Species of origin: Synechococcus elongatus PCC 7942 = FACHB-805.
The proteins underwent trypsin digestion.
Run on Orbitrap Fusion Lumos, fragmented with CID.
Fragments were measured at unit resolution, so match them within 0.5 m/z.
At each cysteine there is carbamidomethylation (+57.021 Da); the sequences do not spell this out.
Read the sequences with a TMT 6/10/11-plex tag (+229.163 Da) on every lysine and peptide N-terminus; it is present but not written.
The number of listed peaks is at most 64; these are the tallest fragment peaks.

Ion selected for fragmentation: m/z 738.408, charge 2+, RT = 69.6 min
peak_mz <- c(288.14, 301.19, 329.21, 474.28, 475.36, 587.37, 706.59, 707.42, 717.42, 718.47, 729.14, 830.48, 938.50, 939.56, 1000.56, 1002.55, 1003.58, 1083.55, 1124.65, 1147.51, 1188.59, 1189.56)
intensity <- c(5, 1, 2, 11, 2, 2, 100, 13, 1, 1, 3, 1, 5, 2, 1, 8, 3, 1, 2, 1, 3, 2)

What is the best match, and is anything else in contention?
VM[Oxidation]GALLGDGEIR
Certainty: very high

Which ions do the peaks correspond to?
{"y2": 288.14, "a1": 301.19, "b1": 329.21, "y4": 474.28, "y4+i": 475.36, "b5": 717.42, "b6": 830.48, "b8": 1002.55, "b8+i": 1003.58, "b10": 1188.59, "b10+i": 1189.56}

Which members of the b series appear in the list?
b1, b5, b6, b8 and b10.

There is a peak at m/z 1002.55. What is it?
The annotation at m/z 1002.55 is b8, which stands for the first 8 residues (VMGALLGD), charge 1+.